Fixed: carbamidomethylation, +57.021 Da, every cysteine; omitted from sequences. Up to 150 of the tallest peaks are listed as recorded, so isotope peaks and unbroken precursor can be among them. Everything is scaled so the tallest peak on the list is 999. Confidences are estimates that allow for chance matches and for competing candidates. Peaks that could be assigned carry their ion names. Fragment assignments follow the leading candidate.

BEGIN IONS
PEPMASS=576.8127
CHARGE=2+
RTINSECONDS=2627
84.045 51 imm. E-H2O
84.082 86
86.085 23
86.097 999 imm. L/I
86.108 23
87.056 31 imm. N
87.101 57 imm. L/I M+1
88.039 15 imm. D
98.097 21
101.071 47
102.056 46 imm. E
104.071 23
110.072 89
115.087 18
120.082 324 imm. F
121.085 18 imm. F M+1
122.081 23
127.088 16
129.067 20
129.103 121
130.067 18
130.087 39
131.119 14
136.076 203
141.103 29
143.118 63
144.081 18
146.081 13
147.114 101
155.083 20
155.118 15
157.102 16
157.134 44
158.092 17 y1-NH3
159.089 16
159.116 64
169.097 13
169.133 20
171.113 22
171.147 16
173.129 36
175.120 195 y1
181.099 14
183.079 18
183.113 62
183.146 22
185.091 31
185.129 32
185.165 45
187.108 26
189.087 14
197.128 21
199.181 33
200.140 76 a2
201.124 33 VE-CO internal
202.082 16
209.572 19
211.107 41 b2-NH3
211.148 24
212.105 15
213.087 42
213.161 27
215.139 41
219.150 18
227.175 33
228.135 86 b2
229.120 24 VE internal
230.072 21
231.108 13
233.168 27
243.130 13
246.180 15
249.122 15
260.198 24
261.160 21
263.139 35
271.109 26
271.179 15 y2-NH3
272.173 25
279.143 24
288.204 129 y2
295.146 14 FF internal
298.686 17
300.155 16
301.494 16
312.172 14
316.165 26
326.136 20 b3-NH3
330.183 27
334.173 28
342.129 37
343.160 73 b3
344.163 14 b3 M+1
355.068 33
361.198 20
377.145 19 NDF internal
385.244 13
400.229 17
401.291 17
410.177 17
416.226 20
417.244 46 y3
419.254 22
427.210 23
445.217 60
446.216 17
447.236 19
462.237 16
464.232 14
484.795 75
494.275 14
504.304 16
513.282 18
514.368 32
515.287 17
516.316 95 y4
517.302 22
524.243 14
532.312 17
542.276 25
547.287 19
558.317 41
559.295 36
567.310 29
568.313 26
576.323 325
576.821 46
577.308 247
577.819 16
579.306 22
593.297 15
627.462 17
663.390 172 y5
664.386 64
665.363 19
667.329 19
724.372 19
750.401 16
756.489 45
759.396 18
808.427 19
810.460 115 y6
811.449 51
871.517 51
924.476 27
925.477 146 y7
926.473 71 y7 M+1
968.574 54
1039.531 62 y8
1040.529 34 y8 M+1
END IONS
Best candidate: LNDFFVEIR
Estimated confidence: almost certain
Mods: none; Elemental formula: C54H81N13O15; Calculated monoisotopic mass: 1151.5975 Da; Explained intensity: 43%; Bond coverage: 8 of 8; Protein: UDP-glucuronosyltransferase 2A3 (UGT2A3, Q6UWM9); Species: Homo sapiens; Residues the ladder does not order: none

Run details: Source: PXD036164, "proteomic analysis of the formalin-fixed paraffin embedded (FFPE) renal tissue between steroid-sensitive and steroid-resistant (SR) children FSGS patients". The sample originates from Homo sapiens. Conditions of this sample: material: kidney biopsy, formalin-fixed paraffin-embedded; clinical group: focal segmental glomerulosclerosis (children). Digestion enzyme: trypsin. Mass spectrometer: Q Exactive HF. Fragmentation method: HCD.